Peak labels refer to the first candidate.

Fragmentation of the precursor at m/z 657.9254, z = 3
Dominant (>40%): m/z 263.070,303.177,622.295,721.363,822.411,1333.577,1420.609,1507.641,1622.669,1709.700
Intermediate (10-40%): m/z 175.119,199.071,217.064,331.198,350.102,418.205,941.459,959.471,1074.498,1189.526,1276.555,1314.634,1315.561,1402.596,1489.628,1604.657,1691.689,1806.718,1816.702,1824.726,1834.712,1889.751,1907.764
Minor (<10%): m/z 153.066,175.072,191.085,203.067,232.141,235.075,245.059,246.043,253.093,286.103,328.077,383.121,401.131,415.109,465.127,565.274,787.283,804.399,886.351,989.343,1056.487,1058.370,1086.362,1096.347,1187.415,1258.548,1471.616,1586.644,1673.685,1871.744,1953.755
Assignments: 175.119 y1 +R | 232.141 y2 +G | 303.177 y3 +A | 418.205 y4 +D | 565.274 y5 +F | 622.295 y6 +G | 721.363 y7 +V | 822.411 y8 +T | 959.471 y9 +H | 1074.498 y10 +D | 1189.526 y11 +D | 1276.555 y12 +S | 1333.577 y13 +G | 1420.609 y14 +S | 1507.641 y15 +S | 1622.669 y16 +D | 1709.700 y17 +S | 1824.726 y18 +D | 263.070 b2 +M[+15.9949]D | 350.102 b3 +S | 465.127 b4 +D | 804.399 y8-H2O | 941.459 y9-H2O | 1056.487 y10-H2O | 1258.548 y12-H2O | 1315.561 y13-H2O | 1402.596 y14-H2O | 1489.628 y15-H2O | 1604.657 y16-H2O | 1691.689 y17-H2O | 1806.718 y18-H2O | 199.071 b2-CH4SO | 245.059 b2-H2O | 286.103 b3-CH4SO | 401.131 b4-CH4SO | 1086.362 b11-CH4SO | 1187.415 b12-CH4SO | 235.075 a2 | 175.072 internal SS | 203.067 internal DS | 253.093 internal DH
Putative IDs:
- M[+15.9949]DSDSSGSDDHTVGFDAGR | near certain, 99%
Calculated mass: 1970.7548 Da; Precursor error: -0.2 ppm; Backbone bonds with an ion: 18 of 18; From protein: Cation diffusion facilitator family transporter (NCAV_0397, A0A2K5APL4); Residues: 1-19; Observed mass: 1970.754 Da

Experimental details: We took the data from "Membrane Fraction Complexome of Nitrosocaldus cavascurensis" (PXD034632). Sampled organism(s): Candidatus Nitrosocaldus cavascurensis. Digestion: trypsin. The data come from Q Exactive HF. Processing: isotope clusters collapsed and converted to charge 1; other peaks left as measured.